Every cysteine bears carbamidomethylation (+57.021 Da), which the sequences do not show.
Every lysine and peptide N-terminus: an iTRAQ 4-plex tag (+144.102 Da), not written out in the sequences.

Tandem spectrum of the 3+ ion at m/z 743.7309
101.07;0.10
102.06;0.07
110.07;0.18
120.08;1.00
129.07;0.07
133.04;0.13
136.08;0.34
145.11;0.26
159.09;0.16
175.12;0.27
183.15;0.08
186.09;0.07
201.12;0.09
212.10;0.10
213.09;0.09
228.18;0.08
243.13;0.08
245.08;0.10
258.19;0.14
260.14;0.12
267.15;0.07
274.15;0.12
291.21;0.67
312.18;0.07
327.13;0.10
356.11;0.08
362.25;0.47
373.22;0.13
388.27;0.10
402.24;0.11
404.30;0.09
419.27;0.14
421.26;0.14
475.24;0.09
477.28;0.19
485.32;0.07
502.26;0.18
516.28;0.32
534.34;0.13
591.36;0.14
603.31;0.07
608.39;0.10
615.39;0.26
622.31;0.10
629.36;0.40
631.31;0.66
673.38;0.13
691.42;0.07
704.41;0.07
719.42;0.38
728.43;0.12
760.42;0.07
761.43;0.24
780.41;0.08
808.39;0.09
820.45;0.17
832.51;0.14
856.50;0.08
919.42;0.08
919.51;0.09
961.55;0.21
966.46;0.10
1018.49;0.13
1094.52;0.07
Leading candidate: IYLGQLECFSLGNLDAK 99%
Mods: only the fixed ones
Calculated monoisotopic mass: 2228.1755 Da
Error: -2.1 ppm
Bonds covered: 12 of 16
Protein match: GDP-mannose 4,6 dehydratase (Gmds, Q8K0C9)
Location: 230-246
Precursor neutral mass: 2228.171 Da
Interpreted peaks:
* 101.07 = imm(Q)
* 102.06 = imm(E)
* 120.08 = imm(F)
* 133.04 = imm(C(cam))
* 136.08 = imm(Y)
* 145.11 = cleaved tag
* 186.09 = internal GQ
* 201.12 = internal SL
* 243.13 = internal LE
* 258.19 = b1
* 291.21 = y1
* 362.25 = y2
* 421.26 = b2
* 477.28 = y3
* 534.34 = b3
* 591.36 = b4
* 691.42 = a5
* 704.41 = y5
* 719.42 = b5
* 761.43 = y6
* 832.51 = b6
* 856.50 = y7-H2O
* 961.55 = b7

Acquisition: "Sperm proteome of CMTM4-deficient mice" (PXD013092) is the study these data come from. Origin (species): Mus musculus. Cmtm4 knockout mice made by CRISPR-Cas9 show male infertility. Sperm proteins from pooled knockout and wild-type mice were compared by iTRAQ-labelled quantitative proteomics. Sample details: material: sperm; itraq mix: Cmtm4 knockout and wild type. Protease used: trypsin. Acquisition instrument: Q Exactive.